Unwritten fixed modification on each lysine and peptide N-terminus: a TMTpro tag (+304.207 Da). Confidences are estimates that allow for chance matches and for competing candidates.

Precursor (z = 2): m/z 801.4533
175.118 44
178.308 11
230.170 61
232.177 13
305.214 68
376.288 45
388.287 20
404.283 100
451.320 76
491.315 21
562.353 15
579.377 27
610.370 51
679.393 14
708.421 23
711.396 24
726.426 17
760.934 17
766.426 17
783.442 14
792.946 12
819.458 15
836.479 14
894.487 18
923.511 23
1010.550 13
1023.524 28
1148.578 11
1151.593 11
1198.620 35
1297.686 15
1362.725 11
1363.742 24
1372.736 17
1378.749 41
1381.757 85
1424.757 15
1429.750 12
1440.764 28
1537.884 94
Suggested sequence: VSTSSQEQK [firm, 99%]
Modifications: only the fixed ones
Chemical formula: C55[13C]14H118N14[15N]4O24
Calculated mass: 1600.8917 Da
Matched intensity: 48%
Residues the ladder does not order: none
Labelled peaks: b_1 = 404.283; y_1 = 451.320; tag ion = 305.214; a_1 = 376.288; y_8 = 1198.620; b_7 = 1023.524; y_2 = 579.377; y_3 = 708.421; y_5 = 923.511; b_2 = 491.315; b_6 = 894.487; b_5 = 766.426; y_2-NH3 = 562.353; y_4-NH3 = 819.458; y_4 = 836.479; b_4 = 679.393; y_6 = 1010.550; prec-NH3++ = 792.946; b_8 = 1151.593

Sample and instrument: Species of origin: Mus musculus. Digestion enzyme: trypsin. The mass spectrometer was Orbitrap Fusion Lumos.